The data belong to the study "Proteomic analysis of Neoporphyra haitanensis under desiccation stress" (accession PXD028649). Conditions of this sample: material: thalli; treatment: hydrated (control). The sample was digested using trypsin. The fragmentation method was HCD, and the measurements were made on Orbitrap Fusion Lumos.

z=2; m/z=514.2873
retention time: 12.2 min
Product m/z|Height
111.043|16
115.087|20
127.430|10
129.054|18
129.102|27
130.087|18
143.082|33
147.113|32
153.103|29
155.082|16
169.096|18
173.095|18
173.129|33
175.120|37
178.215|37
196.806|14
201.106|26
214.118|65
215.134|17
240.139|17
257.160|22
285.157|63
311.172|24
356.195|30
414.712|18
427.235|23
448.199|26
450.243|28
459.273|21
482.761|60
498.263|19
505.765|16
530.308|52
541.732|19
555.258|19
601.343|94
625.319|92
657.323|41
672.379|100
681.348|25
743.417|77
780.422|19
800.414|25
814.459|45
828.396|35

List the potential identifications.
AAAAAAAAAARAA
How sure: very high, 99%

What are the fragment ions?
y5+ = 459.273 | y6+ = 530.308 | y7+ = 601.343 | y8+ = 672.379 | y9+ = 743.417 | y10+ = 814.459 | b2+ = 143.082 | b3+ = 214.118 | b4+ = 285.157 | b5+ = 356.195 | b6+ = 427.235 | b7+ = 498.263 | a2+ = 115.087 | a4+ = 257.160 | parent-NH3++ = 505.765

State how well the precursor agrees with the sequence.
A theoretical m/z of 514.2858 puts the error at +2.9 ppm.

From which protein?
Uncharacterized protein (I4F81_005315, A0ACC3BY08, Pyropia yezoensis), residues 729 to 741 (other genes whose proteins hold it: 2).

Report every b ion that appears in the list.
b2, b3, b4, b5, b6 and b7.

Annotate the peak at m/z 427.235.
The m/z 427.235 peak is b6+, meaning the first 6 residues (AAAAAA), charge 1+.